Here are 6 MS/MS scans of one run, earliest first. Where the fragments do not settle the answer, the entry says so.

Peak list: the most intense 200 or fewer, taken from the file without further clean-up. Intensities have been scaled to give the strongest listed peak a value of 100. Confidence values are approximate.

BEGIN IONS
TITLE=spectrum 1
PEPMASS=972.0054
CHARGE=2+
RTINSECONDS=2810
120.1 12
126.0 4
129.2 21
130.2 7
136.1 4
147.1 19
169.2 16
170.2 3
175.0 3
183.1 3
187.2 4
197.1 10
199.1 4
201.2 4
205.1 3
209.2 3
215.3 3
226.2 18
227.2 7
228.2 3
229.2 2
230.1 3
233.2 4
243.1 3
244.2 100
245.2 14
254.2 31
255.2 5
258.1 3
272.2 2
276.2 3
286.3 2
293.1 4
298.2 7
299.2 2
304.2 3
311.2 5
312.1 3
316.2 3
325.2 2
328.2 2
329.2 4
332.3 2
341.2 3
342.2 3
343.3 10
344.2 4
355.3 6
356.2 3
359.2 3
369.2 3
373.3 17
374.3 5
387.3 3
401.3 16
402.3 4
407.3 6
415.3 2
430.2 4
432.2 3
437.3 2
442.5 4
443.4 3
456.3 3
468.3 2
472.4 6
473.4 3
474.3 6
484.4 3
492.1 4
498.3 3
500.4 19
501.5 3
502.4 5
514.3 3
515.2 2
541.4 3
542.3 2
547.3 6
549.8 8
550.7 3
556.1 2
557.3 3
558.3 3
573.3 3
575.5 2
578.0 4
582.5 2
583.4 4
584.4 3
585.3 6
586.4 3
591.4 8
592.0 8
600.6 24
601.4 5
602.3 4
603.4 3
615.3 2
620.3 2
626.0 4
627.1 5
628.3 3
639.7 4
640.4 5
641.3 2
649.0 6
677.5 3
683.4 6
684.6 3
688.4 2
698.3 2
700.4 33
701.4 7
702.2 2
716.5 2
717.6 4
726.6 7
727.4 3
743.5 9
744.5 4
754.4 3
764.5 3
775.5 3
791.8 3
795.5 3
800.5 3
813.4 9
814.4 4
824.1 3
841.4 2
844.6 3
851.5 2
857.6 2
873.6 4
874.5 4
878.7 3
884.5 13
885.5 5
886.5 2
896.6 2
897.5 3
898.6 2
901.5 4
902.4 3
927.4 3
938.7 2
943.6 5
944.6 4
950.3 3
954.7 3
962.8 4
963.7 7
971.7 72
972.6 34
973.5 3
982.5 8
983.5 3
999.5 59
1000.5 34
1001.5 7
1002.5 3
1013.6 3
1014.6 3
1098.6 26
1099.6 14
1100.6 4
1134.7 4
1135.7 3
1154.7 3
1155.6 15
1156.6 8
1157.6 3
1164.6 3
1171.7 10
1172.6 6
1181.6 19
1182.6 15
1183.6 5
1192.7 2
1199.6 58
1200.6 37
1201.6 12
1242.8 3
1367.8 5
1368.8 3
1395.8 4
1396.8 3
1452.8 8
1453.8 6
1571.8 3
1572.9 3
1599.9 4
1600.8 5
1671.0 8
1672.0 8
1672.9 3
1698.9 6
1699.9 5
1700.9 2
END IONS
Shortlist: {"RANNEDIADVTPVGFVPK picked at isotope +1": "high"}
Annotation:
m/z 244.2: y2
m/z 999.5: b9
m/z 1199.6: b11
m/z 1200.6: b11 M+1
m/z 1000.5: b9 M+1
m/z 700.4: b6
m/z 1098.6: b10
m/z 600.6: b11 2+
m/z 129.2: a1 or y1-H2O
m/z 147.1: y1
m/z 500.4: b9 2+
m/z 1181.6: b11-H2O
m/z 226.2: y2-H2O
m/z 1099.6: b10 M+1
m/z 884.5: b8
m/z 120.1: imm(F)
m/z 1171.7: a11
m/z 343.3: y3
m/z 743.5: y7
m/z 813.4: b7
m/z 1452.8: b14
m/z 591.4: b11-H2O 2+
m/z 549.8: b10 2+
m/z 982.5: b9-NH3
m/z 701.4: b6 M+1
m/z 547.3: y5
m/z 683.4: b6-NH3
m/z 1698.9: b16
m/z 585.3: b5
m/z 1453.8: b14 M+1
m/z 885.5: b8 M+1
m/z 943.6: y9
m/z 1699.9: b16 M+1
m/z 744.5: y7 M+1
m/z 814.4: b7 M+1
m/z 1599.9: b15
m/z 1395.8: b13
m/z 844.6: y8
m/z 456.3: b4
m/z 342.2: b3
m/z 1396.8: b13 M+1
m/z 684.6: b6-NH3 M+1
m/z 983.5: b9-NH3 M+1
m/z 1242.8: y12
m/z 795.5: b7-H2O
m/z 325.2: b3-NH3

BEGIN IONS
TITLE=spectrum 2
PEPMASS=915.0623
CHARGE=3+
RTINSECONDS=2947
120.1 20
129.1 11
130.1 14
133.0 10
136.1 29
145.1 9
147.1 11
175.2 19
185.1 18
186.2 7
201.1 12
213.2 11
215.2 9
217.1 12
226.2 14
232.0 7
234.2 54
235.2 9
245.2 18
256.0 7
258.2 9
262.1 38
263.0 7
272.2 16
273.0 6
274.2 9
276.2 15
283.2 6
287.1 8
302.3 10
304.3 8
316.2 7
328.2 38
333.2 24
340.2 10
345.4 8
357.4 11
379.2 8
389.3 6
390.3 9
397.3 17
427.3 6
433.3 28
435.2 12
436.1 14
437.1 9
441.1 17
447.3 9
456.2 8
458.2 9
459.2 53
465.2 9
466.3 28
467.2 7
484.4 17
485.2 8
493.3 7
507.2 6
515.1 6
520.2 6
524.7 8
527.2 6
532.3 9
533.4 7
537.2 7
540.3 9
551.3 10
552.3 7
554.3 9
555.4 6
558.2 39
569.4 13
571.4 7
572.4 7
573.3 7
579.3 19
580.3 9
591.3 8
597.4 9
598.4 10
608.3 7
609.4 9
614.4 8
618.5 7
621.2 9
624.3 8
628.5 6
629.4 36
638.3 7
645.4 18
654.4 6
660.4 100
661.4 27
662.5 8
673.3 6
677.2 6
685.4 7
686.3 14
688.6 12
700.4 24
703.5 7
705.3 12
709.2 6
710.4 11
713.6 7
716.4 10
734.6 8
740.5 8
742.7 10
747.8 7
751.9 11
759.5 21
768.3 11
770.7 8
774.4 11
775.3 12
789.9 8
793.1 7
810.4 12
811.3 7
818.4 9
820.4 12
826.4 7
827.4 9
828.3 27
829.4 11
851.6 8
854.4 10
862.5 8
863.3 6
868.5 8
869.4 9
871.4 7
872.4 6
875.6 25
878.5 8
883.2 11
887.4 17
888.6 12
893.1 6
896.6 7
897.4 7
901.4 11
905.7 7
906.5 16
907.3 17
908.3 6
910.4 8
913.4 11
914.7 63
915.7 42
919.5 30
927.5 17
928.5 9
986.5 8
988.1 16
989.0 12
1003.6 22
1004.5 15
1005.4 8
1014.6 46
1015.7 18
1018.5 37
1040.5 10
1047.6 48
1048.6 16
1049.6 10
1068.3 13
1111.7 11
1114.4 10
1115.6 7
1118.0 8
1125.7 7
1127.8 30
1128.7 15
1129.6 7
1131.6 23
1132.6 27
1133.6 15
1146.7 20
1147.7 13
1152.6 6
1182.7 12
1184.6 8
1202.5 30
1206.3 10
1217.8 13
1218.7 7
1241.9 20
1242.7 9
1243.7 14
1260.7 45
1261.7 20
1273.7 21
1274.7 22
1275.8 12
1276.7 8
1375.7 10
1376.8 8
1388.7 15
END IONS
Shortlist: {"NFAC[Carbamidomethyl]DC[Carbamidomethyl]YGTDYTGAVC[Carbamidomethyl]QVPKYPR picked at isotope +1": "high"}
Annotation:
m/z 660.4: y5
m/z 234.2: a2
m/z 1047.6: y8
m/z 262.1: b2
m/z 919.5: b16-H2O 2+
m/z 136.1: imm(Y)
m/z 661.4: y5 M+1
m/z 333.2: b3
m/z 1274.7: y11
m/z 759.5: y6
m/z 120.1: imm(F)
m/z 1146.7: y9
m/z 175.2: y1
m/z 887.4: y7
m/z 1048.6: y8 M+1
m/z 272.2: y2
m/z 906.5: y16 2+
m/z 988.1: y17 2+
m/z 1147.7: y9 M+1
m/z 1217.8: y10
m/z 1068.3: y18 2+
m/z 688.6: y12 2+
m/z 888.6: y7 M+1
m/z 435.2: y3
m/z 1275.8: y11 M+1
m/z 768.3: b6
m/z 1375.7: y12
m/z 1376.8: y12 M+1
m/z 608.3: b5
m/z 1125.7: y19 2+
m/z 316.2: b3-NH3
m/z 493.3: b4
m/z 1218.7: y10 M+1

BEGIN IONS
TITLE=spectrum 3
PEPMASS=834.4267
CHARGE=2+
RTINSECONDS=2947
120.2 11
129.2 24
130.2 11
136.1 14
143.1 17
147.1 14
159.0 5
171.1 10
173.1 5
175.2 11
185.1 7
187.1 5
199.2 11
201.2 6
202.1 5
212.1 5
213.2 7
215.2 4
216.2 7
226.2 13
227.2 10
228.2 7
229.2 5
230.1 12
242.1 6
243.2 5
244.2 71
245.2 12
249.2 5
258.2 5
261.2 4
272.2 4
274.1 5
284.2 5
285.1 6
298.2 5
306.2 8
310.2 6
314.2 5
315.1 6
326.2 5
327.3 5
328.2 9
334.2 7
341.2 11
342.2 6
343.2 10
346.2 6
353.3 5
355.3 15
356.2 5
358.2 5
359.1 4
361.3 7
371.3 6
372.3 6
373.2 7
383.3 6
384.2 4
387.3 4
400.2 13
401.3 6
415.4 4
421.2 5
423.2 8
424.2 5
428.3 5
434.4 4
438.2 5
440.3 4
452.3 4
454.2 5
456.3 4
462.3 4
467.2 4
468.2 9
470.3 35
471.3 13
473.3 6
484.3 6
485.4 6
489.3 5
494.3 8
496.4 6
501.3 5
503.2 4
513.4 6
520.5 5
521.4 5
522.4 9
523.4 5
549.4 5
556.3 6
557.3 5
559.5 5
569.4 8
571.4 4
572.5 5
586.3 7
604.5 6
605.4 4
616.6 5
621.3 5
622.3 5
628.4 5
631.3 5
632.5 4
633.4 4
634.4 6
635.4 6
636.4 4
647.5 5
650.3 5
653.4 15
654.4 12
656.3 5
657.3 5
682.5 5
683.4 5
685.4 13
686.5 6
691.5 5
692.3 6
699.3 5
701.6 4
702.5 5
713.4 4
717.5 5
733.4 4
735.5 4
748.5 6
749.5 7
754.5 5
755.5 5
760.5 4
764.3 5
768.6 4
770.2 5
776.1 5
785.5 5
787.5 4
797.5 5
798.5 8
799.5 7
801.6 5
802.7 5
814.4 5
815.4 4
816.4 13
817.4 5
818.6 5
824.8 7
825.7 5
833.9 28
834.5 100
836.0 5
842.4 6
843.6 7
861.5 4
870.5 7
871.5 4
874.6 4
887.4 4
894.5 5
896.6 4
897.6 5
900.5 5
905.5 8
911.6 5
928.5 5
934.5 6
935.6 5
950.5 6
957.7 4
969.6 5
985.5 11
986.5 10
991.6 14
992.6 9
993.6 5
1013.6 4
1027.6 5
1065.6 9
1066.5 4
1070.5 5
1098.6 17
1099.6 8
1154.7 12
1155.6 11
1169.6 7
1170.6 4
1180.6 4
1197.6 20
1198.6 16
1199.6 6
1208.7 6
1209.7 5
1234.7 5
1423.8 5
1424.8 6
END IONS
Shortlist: {"GLNDLYGHDLVPEPK picked at isotope +1": "high"}
Annotation:
m/z 244.2: y2
m/z 470.3: y4
m/z 129.2: y1-H2O
m/z 1197.6: b11
m/z 143.1: a2
m/z 1098.6: b10
m/z 1198.6: b11 M+1
m/z 355.3: y3-H2O
m/z 991.6: y9
m/z 147.1: y1
m/z 136.1: imm(Y)
m/z 226.2: y2-H2O
m/z 400.2: b4
m/z 471.3: y4 M+1
m/z 1154.7: y10
m/z 985.5: b9
m/z 1155.6: y10 M+1
m/z 171.1: b2
m/z 992.6: y9 M+1
m/z 1099.6: b10 M+1
m/z 569.4: y5
m/z 870.5: b8
m/z 373.2: y3
m/z 1169.6: a11
m/z 824.8: prec-H2O 2+
m/z 513.4: b5
m/z 485.4: a5
m/z 285.1: b3
m/z 934.5: y8
m/z 634.4: y11 2+
m/z 383.3: b4-NH3
m/z 682.5: y6
m/z 797.5: y7
m/z 1423.8: b13
m/z 1180.6: b11-NH3
m/z 452.3: y4-H2O
m/z 871.5: b8 M+1
m/z 733.4: b7

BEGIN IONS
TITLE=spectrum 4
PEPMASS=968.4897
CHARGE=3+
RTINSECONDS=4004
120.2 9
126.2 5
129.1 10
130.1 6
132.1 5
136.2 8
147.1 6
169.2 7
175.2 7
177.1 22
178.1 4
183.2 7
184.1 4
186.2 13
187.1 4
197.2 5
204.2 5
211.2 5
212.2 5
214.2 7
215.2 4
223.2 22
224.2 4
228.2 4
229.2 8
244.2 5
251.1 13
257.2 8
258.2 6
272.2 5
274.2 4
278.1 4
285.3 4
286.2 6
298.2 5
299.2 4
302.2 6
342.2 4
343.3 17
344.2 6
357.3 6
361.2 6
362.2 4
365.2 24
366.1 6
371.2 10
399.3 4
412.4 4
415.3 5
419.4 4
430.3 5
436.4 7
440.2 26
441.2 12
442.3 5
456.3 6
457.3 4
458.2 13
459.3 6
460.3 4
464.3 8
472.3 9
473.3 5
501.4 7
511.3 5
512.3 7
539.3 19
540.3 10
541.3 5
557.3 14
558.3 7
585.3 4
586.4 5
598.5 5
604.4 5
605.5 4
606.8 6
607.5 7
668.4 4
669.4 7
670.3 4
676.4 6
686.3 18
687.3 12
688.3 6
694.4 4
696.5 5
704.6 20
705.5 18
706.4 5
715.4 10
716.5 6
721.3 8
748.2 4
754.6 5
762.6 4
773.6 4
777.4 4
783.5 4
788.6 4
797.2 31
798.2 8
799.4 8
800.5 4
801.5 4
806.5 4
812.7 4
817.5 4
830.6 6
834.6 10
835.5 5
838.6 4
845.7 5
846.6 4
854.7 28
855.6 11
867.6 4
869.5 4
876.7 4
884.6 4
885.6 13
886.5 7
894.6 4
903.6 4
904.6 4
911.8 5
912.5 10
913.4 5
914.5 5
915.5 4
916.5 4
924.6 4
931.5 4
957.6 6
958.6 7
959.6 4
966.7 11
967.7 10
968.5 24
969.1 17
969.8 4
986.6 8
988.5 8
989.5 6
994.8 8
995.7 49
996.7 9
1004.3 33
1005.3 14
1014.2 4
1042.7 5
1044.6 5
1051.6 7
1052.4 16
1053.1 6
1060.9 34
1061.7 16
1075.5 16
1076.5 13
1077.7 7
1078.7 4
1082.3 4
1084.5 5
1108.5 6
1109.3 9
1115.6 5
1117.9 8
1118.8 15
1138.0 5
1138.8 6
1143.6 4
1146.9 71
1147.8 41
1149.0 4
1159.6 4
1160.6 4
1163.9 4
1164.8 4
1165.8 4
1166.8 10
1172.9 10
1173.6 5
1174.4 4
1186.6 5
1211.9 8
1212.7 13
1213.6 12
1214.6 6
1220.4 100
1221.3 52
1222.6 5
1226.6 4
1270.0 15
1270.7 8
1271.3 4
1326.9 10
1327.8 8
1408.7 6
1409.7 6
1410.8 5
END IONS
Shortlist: {"SYNVFGDIAIDDVSLNNC[Carbamidomethyl]ALPPVRPR picked at isotope +1": "medium", "SYNVFGDIAIDDVSLNN[Deamidated]C[Carbamidomethyl]ALPPVRPR": "very low", "SYNVFGDIAIDDVSLN[Deamidated]NC[Carbamidomethyl]ALPPVRPR": "very low"}
Deamidation and a 13C precursor both add about 1 Da.
Annotation for the leading candidate:
m/z 1220.4: y22 2+
m/z 1146.9: y21 2+
m/z 1060.9: y19 2+
m/z 1004.3: y18 2+
m/z 797.2: y14 2+
m/z 854.7: y15 2+
m/z 365.2: b3
m/z 223.2: a2
m/z 1270.0: y23 2+
m/z 251.1: b2
m/z 834.6: y7
m/z 1326.9: y24 2+
m/z 120.2: imm(F)
m/z 136.2: imm(Y)
m/z 464.3: b4
m/z 175.2: y1
m/z 1409.7: b13
m/z 366.1: b3 M+1
m/z 835.5: y7 M+1
m/z 272.2: y2
m/z 1410.8: b13 M+1
m/z 668.4: b6

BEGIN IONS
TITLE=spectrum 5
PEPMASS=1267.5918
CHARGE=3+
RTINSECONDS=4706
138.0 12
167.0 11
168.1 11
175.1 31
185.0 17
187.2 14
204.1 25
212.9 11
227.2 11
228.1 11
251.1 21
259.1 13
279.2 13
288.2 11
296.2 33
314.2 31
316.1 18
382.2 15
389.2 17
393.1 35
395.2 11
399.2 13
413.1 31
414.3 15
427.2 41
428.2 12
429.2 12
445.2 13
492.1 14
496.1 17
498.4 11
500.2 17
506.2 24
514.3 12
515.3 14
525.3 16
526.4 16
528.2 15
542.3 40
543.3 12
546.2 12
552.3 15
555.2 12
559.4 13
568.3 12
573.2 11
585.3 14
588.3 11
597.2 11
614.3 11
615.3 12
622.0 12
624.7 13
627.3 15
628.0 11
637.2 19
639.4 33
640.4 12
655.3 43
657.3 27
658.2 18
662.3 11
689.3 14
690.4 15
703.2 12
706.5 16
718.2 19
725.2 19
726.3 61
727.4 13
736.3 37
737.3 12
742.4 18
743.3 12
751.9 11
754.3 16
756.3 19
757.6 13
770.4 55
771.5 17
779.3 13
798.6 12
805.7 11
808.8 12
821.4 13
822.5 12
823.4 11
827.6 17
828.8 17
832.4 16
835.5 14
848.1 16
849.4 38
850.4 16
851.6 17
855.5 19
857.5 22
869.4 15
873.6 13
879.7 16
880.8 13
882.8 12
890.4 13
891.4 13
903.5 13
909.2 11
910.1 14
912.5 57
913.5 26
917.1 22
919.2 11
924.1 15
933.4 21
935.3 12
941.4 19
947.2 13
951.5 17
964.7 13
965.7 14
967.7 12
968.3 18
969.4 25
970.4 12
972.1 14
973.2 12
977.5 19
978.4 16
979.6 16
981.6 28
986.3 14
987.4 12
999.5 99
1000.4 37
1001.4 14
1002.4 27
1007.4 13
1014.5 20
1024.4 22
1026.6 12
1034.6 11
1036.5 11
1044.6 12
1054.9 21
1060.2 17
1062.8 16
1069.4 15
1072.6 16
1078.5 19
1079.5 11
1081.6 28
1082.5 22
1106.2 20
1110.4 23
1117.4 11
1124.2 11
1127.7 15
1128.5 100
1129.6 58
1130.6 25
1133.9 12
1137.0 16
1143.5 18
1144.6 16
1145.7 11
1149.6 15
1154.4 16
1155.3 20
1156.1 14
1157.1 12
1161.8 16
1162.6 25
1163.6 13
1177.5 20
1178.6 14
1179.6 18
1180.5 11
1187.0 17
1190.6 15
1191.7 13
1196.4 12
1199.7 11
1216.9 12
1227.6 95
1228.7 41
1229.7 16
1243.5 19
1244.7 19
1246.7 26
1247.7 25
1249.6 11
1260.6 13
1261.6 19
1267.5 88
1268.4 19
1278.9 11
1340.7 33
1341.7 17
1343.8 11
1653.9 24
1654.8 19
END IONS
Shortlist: {"DYNIDDLQTTVVDPEGEELPSEIVESGESSYTIR picked at isotope +1": "high"}
Annotation:
m/z 1128.5: y10
m/z 999.5: y9
m/z 1227.6: y11
m/z 726.3: y6
m/z 1129.6: y10 M+1
m/z 912.5: y8
m/z 1228.7: y11 M+1
m/z 849.4: b7
m/z 736.3: b6
m/z 1000.4: y9 M+1
m/z 393.1: b3
m/z 1340.7: y12
m/z 639.4: y5
m/z 175.1: y1
m/z 913.5: y8 M+1
m/z 1162.6: b10-NH3
m/z 1653.9: y15
m/z 506.2: b4
m/z 251.1: a2
m/z 1106.2: y20 2+
m/z 977.5: b8
m/z 1078.5: b9
m/z 1654.8: y15 M+1
m/z 718.2: b6-H2O
m/z 855.5: y7
m/z 1179.6: b10
m/z 389.2: y3
m/z 1341.7: y12 M+1
m/z 850.4: b7 M+1
m/z 832.4: b7-NH3
m/z 552.3: y4
m/z 727.4: y6 M+1
m/z 1163.6: b10-NH3 M+1
m/z 1260.6: b11-H2O
m/z 640.4: y5 M+1
m/z 737.3: b6 M+1
m/z 1180.5: b10 M+1
m/z 1079.5: b9 M+1
m/z 288.2: y2

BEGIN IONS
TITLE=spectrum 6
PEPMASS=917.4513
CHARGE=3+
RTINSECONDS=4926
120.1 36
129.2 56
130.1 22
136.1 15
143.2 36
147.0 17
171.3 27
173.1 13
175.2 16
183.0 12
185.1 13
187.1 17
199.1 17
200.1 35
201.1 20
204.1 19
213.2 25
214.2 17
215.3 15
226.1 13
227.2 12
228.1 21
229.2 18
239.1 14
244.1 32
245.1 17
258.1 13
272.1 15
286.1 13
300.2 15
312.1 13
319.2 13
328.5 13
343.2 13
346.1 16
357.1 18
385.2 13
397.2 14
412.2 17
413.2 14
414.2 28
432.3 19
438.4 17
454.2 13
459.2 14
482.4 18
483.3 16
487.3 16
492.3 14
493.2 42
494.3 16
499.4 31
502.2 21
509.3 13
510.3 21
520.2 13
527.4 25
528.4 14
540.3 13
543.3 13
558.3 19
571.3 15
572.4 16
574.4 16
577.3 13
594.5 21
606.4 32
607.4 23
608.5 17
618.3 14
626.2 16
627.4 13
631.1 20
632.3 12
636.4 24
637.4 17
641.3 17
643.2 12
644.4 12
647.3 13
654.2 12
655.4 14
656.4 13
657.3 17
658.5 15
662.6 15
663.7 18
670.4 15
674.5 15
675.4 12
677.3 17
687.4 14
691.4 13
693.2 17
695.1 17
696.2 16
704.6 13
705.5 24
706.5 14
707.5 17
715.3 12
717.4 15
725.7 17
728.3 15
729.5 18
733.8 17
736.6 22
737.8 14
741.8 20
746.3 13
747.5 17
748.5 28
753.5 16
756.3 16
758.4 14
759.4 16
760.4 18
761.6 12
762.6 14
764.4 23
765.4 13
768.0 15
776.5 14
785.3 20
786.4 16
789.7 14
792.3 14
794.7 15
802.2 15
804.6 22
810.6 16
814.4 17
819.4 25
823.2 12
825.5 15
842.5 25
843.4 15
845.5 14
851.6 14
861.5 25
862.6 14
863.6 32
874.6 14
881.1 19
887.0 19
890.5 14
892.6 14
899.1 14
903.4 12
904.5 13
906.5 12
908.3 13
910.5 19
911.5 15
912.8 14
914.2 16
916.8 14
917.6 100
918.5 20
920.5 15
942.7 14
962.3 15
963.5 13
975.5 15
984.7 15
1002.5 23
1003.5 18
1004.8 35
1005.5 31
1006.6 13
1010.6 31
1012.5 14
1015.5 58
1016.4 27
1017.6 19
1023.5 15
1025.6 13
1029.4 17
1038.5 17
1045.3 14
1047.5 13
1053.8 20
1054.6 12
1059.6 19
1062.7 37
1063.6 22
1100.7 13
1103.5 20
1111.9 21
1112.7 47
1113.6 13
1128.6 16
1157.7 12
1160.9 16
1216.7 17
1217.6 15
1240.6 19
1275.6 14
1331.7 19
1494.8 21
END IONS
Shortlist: {"AVENIVDSSLNIYDTLC[Carbamidomethyl]HVIGSSSR picked at isotope +1": "fairly high"}
Annotation:
m/z 493.2: y5
m/z 1062.7: y19 2+
m/z 143.2: a2
m/z 606.4: y6
m/z 499.4: y13 3+ or a5
m/z 414.2: b4
m/z 171.3: b2
m/z 842.5: y8
m/z 527.4: b5
m/z 861.5: y15 2+
m/z 705.5: y7
m/z 1002.5: y9
m/z 804.6: y14 2+
m/z 1494.8: y13
m/z 1331.7: y12
m/z 1003.5: y9 M+1
m/z 1216.7: y11
m/z 175.2: y1
m/z 494.3: y5 M+1
m/z 136.1: imm(Y)
m/z 1217.6: y11 M+1
m/z 825.5: y8-NH3
m/z 300.2: b3
m/z 843.4: y8 M+1
m/z 706.5: y7 M+1
m/z 874.6: b16 2+
m/z 1157.7: b21 2+

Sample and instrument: The sample was obtained from Exaiptasia diaphana. Experimental condition: material: host tissue fraction (symbionts removed). The digesting enzyme was trypsin. Instrument used: Orbitrap Fusion Lumos. Fragmentation used: HCD. Fragment m/z values are accurate only to about 0.5.